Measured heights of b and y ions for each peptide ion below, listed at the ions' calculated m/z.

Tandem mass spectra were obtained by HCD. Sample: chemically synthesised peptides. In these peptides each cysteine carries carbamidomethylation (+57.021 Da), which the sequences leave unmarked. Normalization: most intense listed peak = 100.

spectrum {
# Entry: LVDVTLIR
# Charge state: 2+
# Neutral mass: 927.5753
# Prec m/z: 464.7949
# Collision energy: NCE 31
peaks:
175.119 (7) "y1"
213.160 (12) "b2"
288.203 (2) "y2"
328.187 (8) "b3"
401.287 (3) "y3"
502.335 (16) "y4"
528.303 (1) "b5"
601.403 (20) "y5"
716.430 (100) "y6"
815.499 (14) "y7"
}

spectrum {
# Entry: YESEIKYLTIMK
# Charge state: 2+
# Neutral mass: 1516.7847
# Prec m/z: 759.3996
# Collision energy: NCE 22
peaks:
147.113 (20) "y1"
278.153 (36) "y2"
293.113 (26) "b2"
380.145 (9) "b3"
492.285 (12) "y4"
509.188 (18) "b4"
605.369 (6) "y5"
613.347 (100) "y10^2+"
620.827 (6) "b10^2+"
622.272 (14) "b5"
677.868 (19) "y11^2+"
768.432 (28) "y6"
896.527 (30) "y7"
913.430 (6) "b7"
1009.611 (18) "y8"
1026.514 (8) "b8"
1127.562 (9) "b9"
1225.686 (26) "y10"
1240.646 (22) "b10"
1371.687 (11) "b11"
}

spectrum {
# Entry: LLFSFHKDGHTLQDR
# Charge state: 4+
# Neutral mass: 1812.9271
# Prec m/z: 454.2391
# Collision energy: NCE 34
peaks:
175.119 (51) "y1"
227.175 (22) "b2"
257.137 (8) "y6^3+"
290.146 (6) "y2"
316.672 (2) "y5^2+"
330.180 (2) "b8^3+"
385.201 (5) "y6^2+"
402.871 (24) "y10^3+"
413.712 (13) "y7^2+"
418.204 (38) "y3"
437.253 (3) "b7^2+"
451.893 (13) "y11^3+"
471.225 (9) "y8^2+"
480.904 (25) "y12^3+"
529.927 (36) "y13^3+"
531.289 (49) "y4"
535.273 (46) "y9^2+"
547.279 (5) "b14^3+"
567.622 (4) "y14^3+"
603.802 (71) "y10^2+"
632.336 (100) "y5"
677.337 (25) "y11^2+"
720.853 (53) "y12^2+"
769.395 (7) "y6"
794.387 (17) "y13^2+"
826.417 (28) "y7"
941.444 (34) "y8"
1069.538 (24) "y9"
}

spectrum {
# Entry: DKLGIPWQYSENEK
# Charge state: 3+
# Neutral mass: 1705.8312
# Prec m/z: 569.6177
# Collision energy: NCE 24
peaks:
147.113 (2) "y1"
244.129 (10) "b2"
264.163 (1) "b5^2+"
276.155 (2) "y2"
303.640 (2) "y5^2+"
312.689 (9) "b6^2+"
357.213 (7) "b3"
385.172 (16) "y6^2+"
390.198 (5) "y3"
405.729 (9) "b7^2+"
414.235 (14) "b4"
449.201 (8) "y7^2+"
469.758 (16) "b8^2+"
519.241 (8) "y4"
527.319 (85) "b5"
542.241 (2) "y8^2+"
551.290 (4) "b9^2+"
590.767 (100) "y9^2+"
594.806 (1) "b10^2+"
606.273 (44) "y5"
624.372 (26) "b6"
647.309 (4) "y10^2+"
659.327 (1) "b11^2+"
675.820 (1) "y11^2+"
732.362 (3) "y12^2+"
769.336 (96) "y6"
780.870 (2) "b13^2+"
796.409 (1) "y13^2+"
810.451 (18) "b7"
897.395 (29) "y7"
938.509 (10) "b8"
1083.474 (5) "y8"
1101.573 (1) "b9"
1180.527 (2) "y9"
1317.647 (1) "b11"
}

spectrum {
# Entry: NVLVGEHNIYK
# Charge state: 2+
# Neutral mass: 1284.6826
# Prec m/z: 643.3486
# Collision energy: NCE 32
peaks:
147.113 (9) "y1"
214.119 (100) "b2"
310.176 (16) "y2"
327.203 (60) "b3"
337.685 (1) "y5^2+"
402.206 (1) "y6^2+"
423.260 (2) "y3"
426.271 (4) "b4"
430.717 (9) "y7^2+"
432.222 (1) "b8^2+"
480.251 (14) "y8^2+"
483.293 (1) "b5"
488.764 (1) "b9^2+"
536.793 (28) "y9^2+"
537.303 (15) "y4"
586.327 (4) "y10^2+"
612.335 (1) "b6"
674.362 (15) "y5"
749.394 (2) "b7"
803.405 (5) "y6"
860.426 (68) "y7"
863.437 (5) "b8"
959.495 (53) "y8"
976.521 (5) "b9"
1072.579 (48) "y9"
1139.584 (2) "b10"
1171.647 (1) "y10"
}

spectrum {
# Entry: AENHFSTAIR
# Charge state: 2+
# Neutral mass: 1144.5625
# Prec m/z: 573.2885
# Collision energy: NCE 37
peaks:
175.119 (31) "y1"
201.087 (16) "b2"
288.203 (4) "y2"
315.130 (3) "b3"
359.240 (6) "y3"
416.227 (24) "y7^2+"
452.189 (11) "b4"
460.288 (10) "y4"
473.249 (6) "y8^2+"
537.770 (2) "y9^2+"
547.320 (77) "y5"
599.257 (4) "b5"
686.289 (1) "b6"
694.388 (100) "y6"
787.337 (1) "b7"
831.447 (18) "y7"
858.374 (2) "b8"
945.490 (11) "y8"
971.458 (1) "b9"
1074.533 (1) "y9"
}

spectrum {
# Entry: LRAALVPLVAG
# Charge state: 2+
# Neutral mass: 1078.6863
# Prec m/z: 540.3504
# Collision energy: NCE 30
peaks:
147.076 (19) "y2"
246.145 (8) "y3"
270.192 (1) "b2"
312.713 (5) "b6^2+"
361.240 (71) "b7^2+"
412.267 (1) "b4"
417.782 (17) "b8^2+"
456.282 (10) "y5"
467.316 (7) "b9^2+"
502.834 (1) "b10^2+"
525.351 (5) "b5"
555.350 (1) "y6"
624.419 (73) "b6"
721.472 (1) "b7"
834.556 (100) "b8"
933.624 (21) "b9"
}

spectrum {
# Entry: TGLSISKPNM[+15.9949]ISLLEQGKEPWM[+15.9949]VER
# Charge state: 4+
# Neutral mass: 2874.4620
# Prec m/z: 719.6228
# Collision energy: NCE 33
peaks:
159.076 (63) "b2"
175.119 (38) "y1"
272.160 (38) "b3"
304.162 (6) "y2"
359.193 (24) "b4"
403.230 (11) "y3"
417.202 (9) "y6^2+"
523.271 (7) "b10^2+"
545.771 (6) "y8^2+"
550.265 (8) "y4"
573.291 (5) "y14^3+"
574.282 (24) "y9^2+"
623.329 (9) "b12^2+"
638.311 (16) "y10^2+"
702.832 (13) "y11^2+"
730.362 (23) "y18^3+"
759.375 (23) "y12^2+"
773.061 (9) "y19^3+"
802.071 (9) "y20^3+"
815.917 (12) "y13^2+"
833.397 (100) "y6"
839.766 (7) "y21^3+"
859.433 (27) "y14^2+"
864.964 (5) "b16^2+"
868.777 (11) "y22^3+"
893.474 (6) "b17^2+"
906.472 (7) "y23^3+"
915.975 (6) "y15^2+"
962.440 (43) "y7"
1045.535 (9) "b10"
1046.514 (8) "y17^2+"
1090.535 (9) "y8"
1095.040 (34) "y18^2+"
1147.556 (37) "y9"
1159.088 (7) "y19^2+"
1275.615 (13) "y10"
1404.658 (10) "y11"
}

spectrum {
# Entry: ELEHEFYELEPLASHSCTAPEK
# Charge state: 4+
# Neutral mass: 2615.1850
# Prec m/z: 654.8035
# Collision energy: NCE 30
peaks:
147.113 (13) "y1"
187.108 (4) "y3^2+"
243.134 (11) "b2"
373.208 (19) "y3"
433.212 (30) "y12^3+"
465.211 (5) "y8^2+"
508.727 (6) "y9^2+"
509.235 (4) "b4"
544.245 (21) "y10^2+"
600.788 (7) "y11^2+"
638.278 (6) "b5"
649.314 (100) "y12^2+"
660.312 (5) "y17^3+"
705.324 (15) "y6"
713.835 (9) "y13^2+"
770.377 (10) "y14^2+"
785.346 (11) "b6"
792.356 (7) "y7"
948.410 (11) "b7"
1077.452 (26) "b8"
1190.536 (5) "b9"
1319.579 (5) "b10"
}

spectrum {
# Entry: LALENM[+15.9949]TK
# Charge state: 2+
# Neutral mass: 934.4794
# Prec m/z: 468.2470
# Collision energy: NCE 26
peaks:
147.113 (1) "y1"
185.128 (55) "b2"
248.160 (2) "y2"
298.213 (5) "b3"
376.186 (33) "y6^2+"
395.196 (2) "y3"
411.705 (4) "y7^2+"
427.255 (2) "b4"
509.239 (20) "y4"
638.281 (41) "y5"
751.365 (100) "y6"
822.403 (47) "y7"
}

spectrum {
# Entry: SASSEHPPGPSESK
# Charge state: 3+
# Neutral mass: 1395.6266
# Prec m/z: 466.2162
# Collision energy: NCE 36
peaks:
147.113 (9) "y1"
159.076 (32) "b2"
234.145 (24) "y2"
246.108 (2) "b3"
274.140 (1) "y5^2+"
351.177 (5) "y7^2+"
363.187 (2) "y3"
399.703 (16) "y8^2+"
450.219 (4) "y4"
468.233 (7) "y9^2+"
532.754 (1) "y10^2+"
547.272 (13) "y5"
576.270 (3) "y11^2+"
604.294 (17) "y6"
619.786 (9) "y12^2+"
655.305 (1) "y13^2+"
701.346 (42) "y7"
798.399 (100) "y8"
935.458 (2) "y9"
1064.501 (1) "y10"
}

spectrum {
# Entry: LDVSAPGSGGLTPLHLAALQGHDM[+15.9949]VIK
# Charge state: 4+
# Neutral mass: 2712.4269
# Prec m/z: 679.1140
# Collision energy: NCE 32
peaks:
147.113 (16) "y1"
229.118 (49) "b2"
260.197 (8) "y2"
328.187 (14) "b3"
359.265 (2) "y3"
415.219 (9) "b4"
472.237 (2) "y8^2+"
483.594 (3) "y13^3+"
486.256 (12) "b5"
506.301 (7) "y4"
528.779 (3) "y9^2+"
553.640 (3) "y15^3+"
564.298 (6) "y10^2+"
587.322 (16) "y16^3+"
621.328 (6) "y5"
656.358 (5) "y12^2+"
663.031 (3) "y19^3+"
692.042 (3) "y20^3+"
711.049 (6) "y21^3+"
724.888 (10) "y13^2+"
743.400 (100) "y22^3+"
758.387 (8) "y6"
767.079 (7) "y23^3+"
781.430 (8) "y14^2+"
815.408 (22) "y7"
829.956 (25) "y15^2+"
841.405 (3) "b10"
880.480 (22) "y16^2+"
943.467 (13) "y8"
965.533 (7) "y18^2+"
994.043 (14) "y19^2+"
1037.559 (15) "y20^2+"
1056.551 (10) "y9"
1066.070 (21) "y21^2+"
1114.596 (8) "y22^2+"
1127.588 (14) "y10"
1198.625 (17) "y11"
1311.709 (6) "y12"
}

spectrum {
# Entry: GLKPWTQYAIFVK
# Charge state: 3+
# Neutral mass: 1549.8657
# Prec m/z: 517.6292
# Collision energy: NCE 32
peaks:
147.113 (41) "y1"
171.113 (21) "b2"
246.181 (37) "y2"
291.674 (2) "b5^2+"
299.208 (4) "b3"
370.721 (2) "y6^2+"
393.250 (60) "y3"
396.261 (4) "b4"
506.334 (45) "y4"
577.371 (67) "y5"
582.340 (29) "b5"
626.840 (9) "y10^2+"
683.388 (20) "b6"
690.887 (27) "y11^2+"
740.434 (100) "y6"
811.446 (24) "b7"
868.493 (18) "y7"
969.540 (14) "y8"
974.509 (3) "b8"
1252.672 (4) "y10"
}